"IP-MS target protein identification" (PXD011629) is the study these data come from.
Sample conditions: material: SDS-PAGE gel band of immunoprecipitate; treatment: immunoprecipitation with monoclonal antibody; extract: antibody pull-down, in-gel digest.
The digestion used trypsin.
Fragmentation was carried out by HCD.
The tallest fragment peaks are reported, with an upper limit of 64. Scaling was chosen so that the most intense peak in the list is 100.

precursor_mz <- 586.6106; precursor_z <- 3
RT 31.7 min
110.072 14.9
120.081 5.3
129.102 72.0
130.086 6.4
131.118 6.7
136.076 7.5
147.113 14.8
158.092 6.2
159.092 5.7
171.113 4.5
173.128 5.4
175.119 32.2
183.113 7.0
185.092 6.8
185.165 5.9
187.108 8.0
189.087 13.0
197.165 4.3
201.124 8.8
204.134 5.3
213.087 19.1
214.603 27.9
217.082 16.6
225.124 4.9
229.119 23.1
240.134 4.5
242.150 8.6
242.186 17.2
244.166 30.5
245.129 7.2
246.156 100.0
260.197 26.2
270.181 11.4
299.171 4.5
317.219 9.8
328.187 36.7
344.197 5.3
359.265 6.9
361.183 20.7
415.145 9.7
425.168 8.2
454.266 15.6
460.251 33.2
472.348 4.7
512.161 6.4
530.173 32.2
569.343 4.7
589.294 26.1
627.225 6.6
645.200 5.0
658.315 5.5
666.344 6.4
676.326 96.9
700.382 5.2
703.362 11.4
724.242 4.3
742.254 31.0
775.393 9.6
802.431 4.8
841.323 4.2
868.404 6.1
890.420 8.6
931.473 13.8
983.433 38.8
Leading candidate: KIPDPDSDDVSEVDAR
Estimated confidence: 99%
Modified residues: none
Calculated monoisotopic mass: 1756.8115 Da
Source protein: SWI/SNF-related matrix-associated actin-dependent regulator of chromatin subfamily A member 4 (SMARCA4, P51532)
Order taken from the database: K1-I2, P3-D4, P5-D6, S7-D8
Fragment ions: y1-17 at 158.092, y1 at 175.119, PD-28 internal at 185.092, VS internal at 187.108, SE-28 internal at 189.087, EV-28 internal at 201.124, PD internal at 213.087, SE internal at 217.082, EV internal at 229.119, b2 at 242.186, y2 at 246.156, y3 at 361.183, DPDS internal at 415.145, PDPD internal at 425.168, b4 at 454.266, y4 at 460.251, PDSDD internal at 530.173, y5 at 589.294, PDPDSD internal at 627.225, y6-18 at 658.315, b6 at 666.344, y6 at 676.326, y7 at 775.393, b8 at 868.404, y8 at 890.420, b9 at 983.433